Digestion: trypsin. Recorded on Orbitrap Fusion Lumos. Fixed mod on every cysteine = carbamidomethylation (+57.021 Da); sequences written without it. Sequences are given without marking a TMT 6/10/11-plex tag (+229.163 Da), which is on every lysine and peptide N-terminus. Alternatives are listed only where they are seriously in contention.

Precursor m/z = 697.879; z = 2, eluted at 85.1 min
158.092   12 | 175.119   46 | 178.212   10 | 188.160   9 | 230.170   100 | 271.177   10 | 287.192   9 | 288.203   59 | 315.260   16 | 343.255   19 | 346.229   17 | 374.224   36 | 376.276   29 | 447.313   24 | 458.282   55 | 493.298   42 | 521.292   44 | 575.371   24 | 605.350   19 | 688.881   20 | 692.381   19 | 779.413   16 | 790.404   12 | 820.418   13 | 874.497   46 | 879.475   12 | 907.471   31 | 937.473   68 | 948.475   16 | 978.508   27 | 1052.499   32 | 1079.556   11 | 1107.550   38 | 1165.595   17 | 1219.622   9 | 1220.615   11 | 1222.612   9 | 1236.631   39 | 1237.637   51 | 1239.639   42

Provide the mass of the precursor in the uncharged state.
That works out to 1393.743 Da: (m/z − 1.00728) × 2.

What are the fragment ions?
- 175.119: y1 +R
- 288.203: y2 +L
- 790.404: y7
- 937.473: y8 +F
- 1052.499: y9 +D
- 343.255: b1 +L
- 458.282: b2 +D
- 605.350: b3 +F
- 692.381: b4 +S
- 779.413: b5 +S
- 907.471: b6 +Q
- 978.508: b7 +A
- 1107.550: b8 +E
- 158.092: y1-NH3
- 271.177: y2-NH3
- 315.260: a1
- 879.475: a6
- 1079.556: a8
- 230.170: tag ion

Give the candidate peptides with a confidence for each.
LDFSSQAELR (0.99)